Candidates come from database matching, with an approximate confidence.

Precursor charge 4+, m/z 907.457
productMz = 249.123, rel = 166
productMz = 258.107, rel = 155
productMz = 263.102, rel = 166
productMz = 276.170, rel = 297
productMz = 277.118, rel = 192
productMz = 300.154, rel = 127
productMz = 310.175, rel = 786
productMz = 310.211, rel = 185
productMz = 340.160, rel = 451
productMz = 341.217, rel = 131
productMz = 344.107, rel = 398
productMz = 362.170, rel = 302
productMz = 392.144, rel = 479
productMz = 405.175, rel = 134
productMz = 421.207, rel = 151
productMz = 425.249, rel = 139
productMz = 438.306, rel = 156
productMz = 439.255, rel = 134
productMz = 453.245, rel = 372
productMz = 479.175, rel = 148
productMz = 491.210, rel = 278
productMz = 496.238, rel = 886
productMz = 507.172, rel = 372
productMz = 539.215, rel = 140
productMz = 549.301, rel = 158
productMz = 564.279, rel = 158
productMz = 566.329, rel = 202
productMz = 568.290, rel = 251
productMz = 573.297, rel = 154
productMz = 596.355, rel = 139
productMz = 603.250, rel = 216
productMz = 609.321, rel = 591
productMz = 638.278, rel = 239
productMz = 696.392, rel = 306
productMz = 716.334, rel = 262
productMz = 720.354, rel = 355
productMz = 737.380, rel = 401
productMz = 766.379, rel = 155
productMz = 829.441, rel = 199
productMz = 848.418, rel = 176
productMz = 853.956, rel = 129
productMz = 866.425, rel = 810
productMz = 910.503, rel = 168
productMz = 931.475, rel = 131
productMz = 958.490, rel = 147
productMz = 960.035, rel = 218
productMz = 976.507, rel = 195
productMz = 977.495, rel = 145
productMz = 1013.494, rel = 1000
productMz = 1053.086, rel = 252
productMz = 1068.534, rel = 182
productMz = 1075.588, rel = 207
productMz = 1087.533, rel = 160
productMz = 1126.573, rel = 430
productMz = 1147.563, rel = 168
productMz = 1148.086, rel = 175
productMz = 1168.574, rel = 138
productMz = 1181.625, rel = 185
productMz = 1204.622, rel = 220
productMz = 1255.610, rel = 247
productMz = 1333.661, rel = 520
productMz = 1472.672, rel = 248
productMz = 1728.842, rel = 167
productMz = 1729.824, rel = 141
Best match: [Acetyl]-FDEFKPLVEEPQNLIKQNC[Carbamidomethyl]ELFEQLGEYK (0.45); FDEFK[Acetyl]PLVEEPQNLIKQNC[Carbamidomethyl]ELFEQLGEYK (0.35); FDEFKPLVEEPQNLIK[Acetyl]QNC[Carbamidomethyl]ELFEQLGEYK (0.10)
The site of the modification is ambiguous.
Source protein: Albumin (ALB, P02768)
Location: 398-426
Peak labels for the first candidate: a2 at 277.118 | internal LGE at 300.154 | y2 at 310.175 | internal PLV at 310.211 | internal PQN at 340.160 | internal NLI at 341.217 | internal DEF at 392.144 | internal FEQ at 405.175 | y3-H2O at 421.207 | internal KPLV at 438.306 | internal PLVE at 439.255 | internal PQNL at 453.245 | y4 at 496.238 | internal PQNLI at 566.329 | y5 at 609.321 | y6-NH3 at 720.354 | y6 at 737.380 | y7-H2O at 848.418 | y7 at 866.425 | b16-H2O++ at 976.507 | y8 at 1013.494 | y9 at 1126.573 | b9 at 1147.563 | y10 at 1255.610 | b14 at 1728.842

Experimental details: Species sampled: Homo sapiens. The sample: material: colon mucosa biopsy (sigmoid); clinical group: ulcerative colitis (non-inflamed tissue); method: nanoLC C18, Q Exactive Plus, positive DDA, label-free. Dissociation method: HCD.